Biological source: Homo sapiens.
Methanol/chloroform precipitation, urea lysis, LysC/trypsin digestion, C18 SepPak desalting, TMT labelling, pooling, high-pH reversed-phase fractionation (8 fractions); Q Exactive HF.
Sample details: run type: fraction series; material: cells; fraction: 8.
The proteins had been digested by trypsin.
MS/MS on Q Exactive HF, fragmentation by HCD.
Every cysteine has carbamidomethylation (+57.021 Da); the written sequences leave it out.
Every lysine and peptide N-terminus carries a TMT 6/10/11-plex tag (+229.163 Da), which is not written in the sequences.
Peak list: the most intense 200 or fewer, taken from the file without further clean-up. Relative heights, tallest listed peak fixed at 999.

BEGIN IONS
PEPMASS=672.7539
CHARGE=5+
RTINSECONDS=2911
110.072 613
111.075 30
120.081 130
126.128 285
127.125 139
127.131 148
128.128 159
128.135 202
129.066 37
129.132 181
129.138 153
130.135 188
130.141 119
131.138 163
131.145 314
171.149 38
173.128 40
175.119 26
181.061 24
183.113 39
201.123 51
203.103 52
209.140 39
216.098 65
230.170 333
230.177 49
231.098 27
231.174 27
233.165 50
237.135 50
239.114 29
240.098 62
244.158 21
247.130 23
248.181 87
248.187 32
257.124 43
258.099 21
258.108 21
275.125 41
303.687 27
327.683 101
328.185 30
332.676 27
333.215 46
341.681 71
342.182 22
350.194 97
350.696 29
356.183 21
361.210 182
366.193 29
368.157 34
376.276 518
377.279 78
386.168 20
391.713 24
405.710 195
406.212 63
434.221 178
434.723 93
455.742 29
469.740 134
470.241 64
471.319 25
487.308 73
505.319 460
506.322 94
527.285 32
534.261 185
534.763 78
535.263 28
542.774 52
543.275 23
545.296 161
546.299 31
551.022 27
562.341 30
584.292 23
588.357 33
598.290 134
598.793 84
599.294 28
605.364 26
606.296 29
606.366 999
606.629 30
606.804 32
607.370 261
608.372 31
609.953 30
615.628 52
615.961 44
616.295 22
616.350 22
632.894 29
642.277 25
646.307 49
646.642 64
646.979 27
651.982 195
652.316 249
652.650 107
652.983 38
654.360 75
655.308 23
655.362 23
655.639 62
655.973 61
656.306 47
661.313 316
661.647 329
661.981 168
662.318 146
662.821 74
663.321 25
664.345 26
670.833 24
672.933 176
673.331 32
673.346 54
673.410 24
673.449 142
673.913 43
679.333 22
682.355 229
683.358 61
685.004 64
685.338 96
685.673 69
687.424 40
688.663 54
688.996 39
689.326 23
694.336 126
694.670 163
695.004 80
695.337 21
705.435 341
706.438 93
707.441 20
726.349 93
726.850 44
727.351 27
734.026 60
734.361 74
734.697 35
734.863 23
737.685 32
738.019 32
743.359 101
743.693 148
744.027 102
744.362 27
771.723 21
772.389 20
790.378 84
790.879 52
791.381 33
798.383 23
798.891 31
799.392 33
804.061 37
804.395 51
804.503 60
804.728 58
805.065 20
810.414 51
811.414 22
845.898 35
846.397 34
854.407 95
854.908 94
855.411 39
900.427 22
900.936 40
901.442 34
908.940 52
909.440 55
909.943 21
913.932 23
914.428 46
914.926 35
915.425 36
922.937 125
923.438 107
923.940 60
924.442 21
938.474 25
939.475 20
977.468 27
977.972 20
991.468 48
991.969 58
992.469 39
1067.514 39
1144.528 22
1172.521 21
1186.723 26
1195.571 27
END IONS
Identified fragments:
y1	376.276
y2	505.319
y3	606.366
y3^2+	303.687
y4	705.435
y5	804.503
b1	361.210
b3	545.296
b4	682.355
b4^2+	341.681
b5	810.414
b5^2+	405.710
b6^2+	434.221
b7	938.474
b7^2+	469.740
b8	1067.514
b8^2+	534.261
b9	1195.571
b9^2+	598.290
b11^2+	726.349
b12^2+	790.378
b13^2+	854.407
b14^2+	922.937
b14^3+	615.628
b15^2+	991.468
b15^3+	661.313
b16^3+	694.336
b17^3+	743.359
y2-H2O	487.308
y2-H2O^2+	244.158
y3-H2O	588.357
y4-H2O	687.424
b3-H2O	527.285
b4-H2O	664.345
b4-H2O^2+	332.676
b13-NH3^2+	845.898
b14-H2O^2+	913.932
b14-NH3^2+	914.428
a1	333.215
a4	654.360
internal GA	129.066
internal IS-CO	173.128
internal IS-H2O	183.113
internal IS	201.123
internal TE-CO	203.103
internal HV-CO	209.140
internal SQ	216.098
internal TE	231.098
internal HV	237.135
internal EQ-H2O	240.098
internal HH-CO	247.130
internal QQ	257.124
internal EQ	258.108
internal HH	275.125
internal EQQ-H2O	368.157
internal EQQ	386.168
immonium H	110.072
immonium F	120.081
whole tag	230.170
reporter	126.128
reporter	127.125
reporter	127.131
reporter	128.128
reporter	128.135
reporter	129.132
reporter	129.138
reporter	130.135
reporter	130.141
reporter	131.138
reporter	131.145
immonium H M+1	111.075
whole tag M+1	231.174
b4^2+ M+1	342.182
y1 M+1	377.279
b5^2+ M+1	406.212
b6^2+ M+1	434.723
b7^2+ M+1	470.241
y2 M+1	506.322
b8^2+ M+1	534.763
b8^2+ M+2	535.263
b3 M+1	546.299
b9^2+ M+1	598.793
b9^2+ M+2	599.294
y3 M+1	607.370
y3 M+2	608.372
b14^3+ M+1	615.961
b14^3+ M+2	616.295
a4 M+1	655.362
b15^3+ M+1	661.647
b15^3+ M+2	661.981
b15^3+ M+3	662.318
b4 M+1	683.358
b16^3+ M+1	694.670
b16^3+ M+2	695.004
b16^3+ M+3	695.337
y4 M+1	706.438
y4 M+2	707.441
b11^2+ M+1	726.850
b11^2+ M+2	727.351
b17^3+ M+1	743.693
b17^3+ M+2	744.027
b17^3+ M+3	744.362
b12^2+ M+1	790.879
b12^2+ M+2	791.381
b5 M+1	811.414
b13-NH3^2+ M+1	846.397
b13^2+ M+1	854.908
b13^2+ M+2	855.411
b14-NH3^2+ M+1	914.926
b14-NH3^2+ M+2	915.425
b14^2+ M+1	923.438
b14^2+ M+2	923.940
b14^2+ M+3	924.442
b7 M+1	939.475
b15^2+ M+1	991.969
b15^2+ M+2	992.469
Suggested sequence: MPSHQGAEQQQQQHHVFISQVVTEK
Probability correct: 0.99
Other possibilities: nothing close
Mods: only the fixed ones | Elemental formula: C140[13C]8H233N41[15N]2O44S | Mass error: +2.5 ppm | Observed mass: 3358.733 Da